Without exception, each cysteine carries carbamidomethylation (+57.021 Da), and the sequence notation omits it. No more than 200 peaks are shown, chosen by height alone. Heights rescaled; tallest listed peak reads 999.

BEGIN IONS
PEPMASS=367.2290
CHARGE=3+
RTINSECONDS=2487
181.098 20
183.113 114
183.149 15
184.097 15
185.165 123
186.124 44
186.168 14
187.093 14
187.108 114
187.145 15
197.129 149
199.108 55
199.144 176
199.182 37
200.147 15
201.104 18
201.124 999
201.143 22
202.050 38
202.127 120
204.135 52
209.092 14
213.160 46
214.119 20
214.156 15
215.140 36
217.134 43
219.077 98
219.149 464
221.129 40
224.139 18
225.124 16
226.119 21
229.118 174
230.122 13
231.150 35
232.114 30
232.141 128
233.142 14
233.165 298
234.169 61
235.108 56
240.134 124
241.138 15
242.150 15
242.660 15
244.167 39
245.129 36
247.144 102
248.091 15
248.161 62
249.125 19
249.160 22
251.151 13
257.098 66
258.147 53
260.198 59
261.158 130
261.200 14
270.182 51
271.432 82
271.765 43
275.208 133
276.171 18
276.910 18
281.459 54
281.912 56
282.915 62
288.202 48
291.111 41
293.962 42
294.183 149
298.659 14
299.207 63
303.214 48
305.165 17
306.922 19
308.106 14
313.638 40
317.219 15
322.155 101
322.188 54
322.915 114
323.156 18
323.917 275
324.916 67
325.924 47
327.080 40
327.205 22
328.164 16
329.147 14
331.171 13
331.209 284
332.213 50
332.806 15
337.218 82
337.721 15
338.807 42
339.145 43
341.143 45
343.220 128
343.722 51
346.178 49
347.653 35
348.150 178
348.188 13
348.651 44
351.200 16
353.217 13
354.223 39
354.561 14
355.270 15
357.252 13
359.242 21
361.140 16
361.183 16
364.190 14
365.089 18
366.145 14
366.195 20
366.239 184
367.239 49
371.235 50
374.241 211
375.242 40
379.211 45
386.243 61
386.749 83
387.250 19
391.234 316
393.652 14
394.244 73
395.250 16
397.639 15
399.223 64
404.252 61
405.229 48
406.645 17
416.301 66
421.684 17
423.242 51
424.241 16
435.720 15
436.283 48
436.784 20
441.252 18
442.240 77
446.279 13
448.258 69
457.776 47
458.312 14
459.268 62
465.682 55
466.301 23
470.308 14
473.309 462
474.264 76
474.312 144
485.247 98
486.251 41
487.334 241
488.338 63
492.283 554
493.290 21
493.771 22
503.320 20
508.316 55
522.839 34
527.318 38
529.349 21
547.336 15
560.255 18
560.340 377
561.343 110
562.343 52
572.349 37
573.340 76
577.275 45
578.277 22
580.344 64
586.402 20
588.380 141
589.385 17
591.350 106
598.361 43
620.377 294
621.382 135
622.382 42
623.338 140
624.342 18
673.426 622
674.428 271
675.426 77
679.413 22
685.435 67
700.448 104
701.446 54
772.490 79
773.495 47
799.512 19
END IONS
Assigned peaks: 275.208 y(2) +KK; 404.252 y(3) +E; 503.320 y(4) +V; 560.340 y(5) +G; 673.426 y(6) +L; 337.218 y(6)++; 772.490 y(7) +V; 386.749 y(7)++; 436.283 y(8)++ +V; 229.118 b(2) +DI; 386.243 y(3)-H2O; 201.124 a(2); 270.182 int VLG; 399.223 int LGVE; 202.127 a(2) M+1; 230.122 b(2) M+1; 337.721 y(6)++ M+1; 387.250 y(7)++ M+1; 436.784 y(8)++ M+1; 561.343 y(5) M+1; 562.343 y(5) M+2; 674.428 y(6) M+1; 675.426 y(6) M+2; 773.495 y(7) M+1
Suggested sequence: DIVVLGVEKK (almost certain)
Mods: none | Theoretical neutral mass: 1098.6649 Da | Precursor mass error: +0.3 ppm | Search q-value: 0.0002 | Source protein: Proteasome subunit alpha type-7 (PSMA7, O14818) | Organism: Homo sapiens | Measured neutral mass: 1098.665 Da | Residues whose order the peaks leave open: D1-I2

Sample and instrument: The sample was taken from Homo sapiens. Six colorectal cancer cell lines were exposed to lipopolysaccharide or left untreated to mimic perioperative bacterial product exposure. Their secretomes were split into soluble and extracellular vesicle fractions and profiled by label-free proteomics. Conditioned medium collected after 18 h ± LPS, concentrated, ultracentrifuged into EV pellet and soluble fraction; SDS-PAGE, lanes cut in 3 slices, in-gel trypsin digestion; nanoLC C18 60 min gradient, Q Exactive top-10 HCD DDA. Experimental condition: health: colorectal cancer. enzyme=trypsin. Fragmentation by HCD; spectra measured on Q Exactive.